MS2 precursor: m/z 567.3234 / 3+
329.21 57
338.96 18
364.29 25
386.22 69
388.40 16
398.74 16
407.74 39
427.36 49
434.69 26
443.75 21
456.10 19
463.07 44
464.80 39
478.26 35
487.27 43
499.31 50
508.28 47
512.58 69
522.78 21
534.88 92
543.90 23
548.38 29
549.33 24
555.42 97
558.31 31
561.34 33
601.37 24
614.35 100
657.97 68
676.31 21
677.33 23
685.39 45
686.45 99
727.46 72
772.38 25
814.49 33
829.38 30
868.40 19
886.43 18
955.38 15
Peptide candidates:
#1 [TMT6plex]-IISALSGGSADLGGPR 99%
Chemical formula: C70[13C]4H127N20[15N]O24 | Calculated mass: 1698.9467 Da | Cleavages seen: 9 of 15 | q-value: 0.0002 | Source protein: NBAS subunit of NRZ tethering complex (NBAS, A2RRP1) | Location: 2044-2059 | Species: Homo sapiens | Neutral mass: 1698.948 Da | Residues whose order the peaks leave open: I1-L5, G14-R16
Peak identities:
m/z 614.35: y6+
m/z 686.45: b13++
m/z 534.88: b10-H2O++ or y12-H2O++
m/z 727.46: b5+
m/z 386.22: y4+
m/z 657.97: b12++
m/z 329.21: y3+
m/z 499.31: y5+
m/z 508.28: b9++
m/z 685.39: y7+
m/z 487.27: y11++
m/z 464.80: b8++
m/z 814.49: b6+
m/z 561.34: p-H2O+++
m/z 829.38: y9+
m/z 434.69: y10-H2O++
m/z 364.29: b5++
m/z 772.38: y8+
m/z 601.37: b11++
m/z 677.33: b13-H2O++
m/z 543.90: y12++ or b10++
m/z 443.75: y10++
m/z 868.40: y10-H2O+
m/z 886.43: y10+

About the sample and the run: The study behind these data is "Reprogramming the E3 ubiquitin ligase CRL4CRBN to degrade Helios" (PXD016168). Organism(s): Homo sapiens. Recorded for this sample: run type: fraction series; strain: Jurkat; material: cells; health: T-cell acute lymphoblastic leukemia cell line; time: 4 hours; tmt channels: vehicle (DMSO) x3, ALV1 1 µM, ALV2 1 µM; fraction: 1. For digestion, trypsin was used. Fragmentation was carried out by CID, with Orbitrap Fusion Lumos as the instrument. Fragment tolerance: 0.5 m/z.